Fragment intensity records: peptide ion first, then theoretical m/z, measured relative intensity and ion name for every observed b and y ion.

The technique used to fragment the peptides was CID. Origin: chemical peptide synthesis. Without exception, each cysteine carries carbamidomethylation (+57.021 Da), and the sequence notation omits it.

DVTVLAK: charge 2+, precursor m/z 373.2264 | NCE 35
  [215.103]=34 = b2
  [215.655]=3 = y4^2
  [218.150]=2 = y2
  [316.150]=3 = b3
  [331.234]=2 = y3
  [430.302]=5 = y4
  [528.303]=1 = b5
  [531.350]=100 = y5

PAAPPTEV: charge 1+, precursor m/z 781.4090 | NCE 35
  [337.187]=1 = b4
  [445.229]=3 = y4
  [535.287]=3 = b6
  [542.282]=100 = y5
  [613.319]=14 = y6
  [664.330]=21 = b7

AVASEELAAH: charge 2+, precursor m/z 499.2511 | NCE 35
  [156.077]=5 = y1
  [171.113]=15 = b2
  [227.114]=5 = y2
  [242.150]=10 = b3
  [298.151]=13 = y3
  [329.182]=6 = b4
  [411.235]=9 = y4
  [414.198]=23 = y8^2
  [458.225]=7 = b5
  [463.733]=5 = y9^2
  [540.278]=16 = y5
  [587.267]=10 = b6
  [669.320]=15 = y6
  [700.351]=12 = b7
  [756.352]=37 = y7
  [771.388]=6 = b8
  [827.389]=100 = y8
  [842.425]=5 = b9

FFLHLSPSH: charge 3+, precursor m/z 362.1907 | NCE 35
  [156.077]=3 = y1
  [270.642]=3 = y5^2
  [273.147]=3 = b4^2
  [295.144]=13 = b2
  [329.689]=2 = b5^2
  [339.172]=7 = y6^2
  [340.162]=11 = y3
  [373.205]=2 = b6^2
  [395.714]=100 = y7^2
  [427.194]=6 = y4
  [469.248]=37 = y8^2
  [540.278]=6 = y5
  [545.287]=4 = b4

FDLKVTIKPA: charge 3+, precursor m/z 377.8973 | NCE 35
  [187.108]=11 = y2
  [214.647]=3 = y4^2
  [263.103]=27 = b2
  [265.171]=8 = y5^2
  [302.179]=8 = b5^2
  [315.203]=13 = y3
  [352.703]=6 = b6^2
  [428.287]=14 = y4
  [435.295]=100 = y8^2
  [492.808]=99 = y9^2
  [504.282]=4 = b4
  [521.818]=4 = b9^2
  [529.334]=18 = y5
  [603.350]=3 = b5
  [628.403]=11 = y6
  [704.398]=1 = b6

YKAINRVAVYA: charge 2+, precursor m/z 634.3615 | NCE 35
  [253.118]=13 = y2
  [292.166]=11 = b2
  [352.187]=3 = y3
  [363.203]=5 = b3
  [423.224]=4 = y4
  [458.772]=9 = b8^2
  [476.287]=5 = b4
  [488.782]=1 = y9^2
  [508.306]=79 = b9^2
  [522.292]=2 = y5
  [552.830]=11 = y10^2
  [590.330]=100 = b5
  [678.393]=2 = y6
  [746.431]=5 = b6
  [792.436]=16 = y7
  [845.499]=8 = b7
  [905.520]=16 = y8
  [916.536]=18 = b8
  [976.557]=53 = y9
  [1015.605]=33 = b9

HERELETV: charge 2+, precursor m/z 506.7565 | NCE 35
  [219.134]=11 = y2
  [267.109]=6 = b2
  [276.630]=3 = b4^2
  [333.172]=7 = b5^2
  [397.693]=50 = b6^2
  [423.210]=2 = b3
  [448.217]=100 = b7^2
  [461.261]=1 = y4
  [552.253]=3 = b4
  [665.337]=10 = b5
  [746.404]=13 = y6
  [794.379]=27 = b6
  [875.447]=13 = y7
  [895.427]=4 = b7